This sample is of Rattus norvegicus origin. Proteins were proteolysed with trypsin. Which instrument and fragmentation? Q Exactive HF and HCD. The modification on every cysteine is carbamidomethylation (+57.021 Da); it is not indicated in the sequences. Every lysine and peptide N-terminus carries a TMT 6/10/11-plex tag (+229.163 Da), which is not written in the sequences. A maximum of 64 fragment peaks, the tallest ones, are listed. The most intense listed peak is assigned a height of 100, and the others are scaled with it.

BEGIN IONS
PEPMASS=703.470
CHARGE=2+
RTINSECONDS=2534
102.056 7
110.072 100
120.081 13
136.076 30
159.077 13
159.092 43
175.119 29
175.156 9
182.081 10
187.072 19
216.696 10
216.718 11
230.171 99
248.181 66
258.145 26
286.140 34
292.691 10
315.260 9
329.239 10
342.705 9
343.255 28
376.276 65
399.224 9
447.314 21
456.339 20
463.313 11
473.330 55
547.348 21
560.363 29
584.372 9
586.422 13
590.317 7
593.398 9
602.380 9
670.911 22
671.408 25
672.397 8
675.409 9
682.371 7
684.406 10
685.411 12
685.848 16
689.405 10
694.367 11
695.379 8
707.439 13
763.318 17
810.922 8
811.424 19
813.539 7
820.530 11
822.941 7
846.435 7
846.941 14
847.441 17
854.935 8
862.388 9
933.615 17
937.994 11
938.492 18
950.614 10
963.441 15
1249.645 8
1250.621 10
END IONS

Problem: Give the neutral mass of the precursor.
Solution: 1404.925 Da. Working: subtract the proton mass 1.00728 from the m/z, then multiply by 2.

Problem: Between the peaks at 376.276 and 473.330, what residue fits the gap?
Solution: Observed difference: 97.054. Matching residue: proline (P). Residue mass: 97.053.

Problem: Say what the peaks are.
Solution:
ion	m/z
y1+	376.28
y2+	473.33
y3+	586.42
y5+	813.54
y6+	950.61
b1+	343.26
b2+	456.34
b3+	593.40
b4+	707.44
b5+	820.53
b6+	933.62
a1+	315.26
H immonium	110.07
cleaved tag	230.17

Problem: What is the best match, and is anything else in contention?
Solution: LLHNILPK
Assignment confidence: almost certain, 99%
Close rivals: nothing close

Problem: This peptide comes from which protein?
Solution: Adenylate cyclase type 6 (Adcy6, Q03343), residues 945 to 952; the same sequence is also encoded elsewhere (other genes: 1).